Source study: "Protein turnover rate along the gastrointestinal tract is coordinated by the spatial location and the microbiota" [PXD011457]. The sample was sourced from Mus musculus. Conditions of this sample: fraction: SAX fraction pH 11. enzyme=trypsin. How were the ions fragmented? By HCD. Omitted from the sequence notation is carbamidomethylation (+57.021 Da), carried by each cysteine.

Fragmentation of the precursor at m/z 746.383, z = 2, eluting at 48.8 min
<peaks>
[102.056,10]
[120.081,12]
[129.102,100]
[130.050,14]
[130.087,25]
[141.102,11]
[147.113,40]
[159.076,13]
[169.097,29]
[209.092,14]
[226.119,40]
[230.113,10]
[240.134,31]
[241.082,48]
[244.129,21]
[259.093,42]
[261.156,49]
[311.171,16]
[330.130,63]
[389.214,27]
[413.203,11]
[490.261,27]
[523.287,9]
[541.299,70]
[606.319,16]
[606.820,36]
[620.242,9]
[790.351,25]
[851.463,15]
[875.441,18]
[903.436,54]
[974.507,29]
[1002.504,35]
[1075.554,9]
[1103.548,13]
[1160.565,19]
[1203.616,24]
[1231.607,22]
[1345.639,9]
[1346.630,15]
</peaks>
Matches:
- [Acetyl]-SSCSRVALVTGANK | 99%
Mods: acetylation on the N-terminus | Chemical formula: C60H106N20O22S | Calculated monoisotopic mass: 1490.7511 Da | Bond coverage: 9 of 13 | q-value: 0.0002 | Species: Mus musculus | Precursor neutral mass: 1490.751 Da | Order taken from the database: S2-R5, V6-A7
Annotation:
129.102 → y1-H2O
903.436 → b8
261.156 → y2
147.113 → y1
1002.504 → b9
974.507 → a9
490.261 → y5
389.214 → y4
790.351 → b7
130.087 → y1-NH3
1203.616 → a12
1231.607 → b12
244.129 → y2-NH3
1160.565 → b11
875.441 → a8
130.050 → b1
1103.548 → b10
230.113 → TGA internal
102.056 → a1
1345.639 → b13
1075.554 → a10
620.242 → b5